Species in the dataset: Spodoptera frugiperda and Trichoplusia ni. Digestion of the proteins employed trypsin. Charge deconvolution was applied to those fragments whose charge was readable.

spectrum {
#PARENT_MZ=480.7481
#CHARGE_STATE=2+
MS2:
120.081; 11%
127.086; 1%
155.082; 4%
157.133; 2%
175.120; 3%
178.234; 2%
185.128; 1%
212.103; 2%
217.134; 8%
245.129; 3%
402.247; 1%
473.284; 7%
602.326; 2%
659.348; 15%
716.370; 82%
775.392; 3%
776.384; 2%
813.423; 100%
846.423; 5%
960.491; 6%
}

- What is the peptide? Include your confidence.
  FPGGEANIR - high

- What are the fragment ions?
  - 120.081: imm. F
- 127.086: internal PG-CO
- 155.082: internal PG
- 175.120: y1
- 212.103: internal PGG
- 217.134: a2
- 245.129: b2
- 402.247: y3
- 473.284: y4
- 602.326: y5
- 659.348: y6
- 716.370: y7
- 813.423: y8
- 960.491: prec